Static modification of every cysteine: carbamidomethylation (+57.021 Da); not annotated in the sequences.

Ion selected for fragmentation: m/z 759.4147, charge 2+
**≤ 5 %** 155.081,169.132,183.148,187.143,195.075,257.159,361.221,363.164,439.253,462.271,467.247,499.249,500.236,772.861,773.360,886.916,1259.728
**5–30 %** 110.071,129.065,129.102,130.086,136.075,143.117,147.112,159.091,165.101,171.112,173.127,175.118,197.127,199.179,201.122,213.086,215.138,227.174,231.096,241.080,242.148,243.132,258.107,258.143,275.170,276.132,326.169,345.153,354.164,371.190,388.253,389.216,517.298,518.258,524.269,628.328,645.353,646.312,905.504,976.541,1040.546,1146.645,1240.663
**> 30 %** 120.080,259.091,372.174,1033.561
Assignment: EEIIGAFIQELQK - secure
Calculated mass: 1516.8137 Da
Cleavages seen: 10 of 12
Protein match: Vasodilator-stimulated phosphoprotein (vaspb, A0A671V2Q8)
Organism: Sparus aurata
Neutral mass: 1516.815 Da
Fragment annotation:
259.091 → b2
120.080 → immonium F
1033.561 → y9
372.174 → b3
231.096 → a2
1146.645 → y10
905.504 → y7
241.080 → b2-H2O
276.132 → GAF internal
354.164 → b3-H2O
129.102 → y1-H2O
147.112 → y1
645.353 → y5
242.148 → IQ internal
199.179 → II-CO internal
388.253 → y3
976.541 → y8
517.298 → y4
371.190 → IQE internal
389.216 → FIQ internal
130.086 → y1-NH3
258.143 → y2-NH3
275.170 → y2
171.112 → IG internal
258.107 → QE internal
215.138 → EI-CO internal
628.328 → y5-NH3
524.269 → b5-H2O
518.258 → FIQE internal
143.117 → IG-CO internal
227.174 → II internal
129.065 → GA internal
243.132 → EI internal
467.247 → b4-H2O
257.159 → y2-H2O
1259.728 → y11
499.249 → QELQ internal

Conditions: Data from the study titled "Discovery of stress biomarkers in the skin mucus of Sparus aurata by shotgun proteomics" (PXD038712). The origin of the sample is Sparus aurata. Recorded for this sample: material: skin mucus; treatment: hypoxia. Proteolysis was carried out with trypsin. The measurements were made on Q Exactive.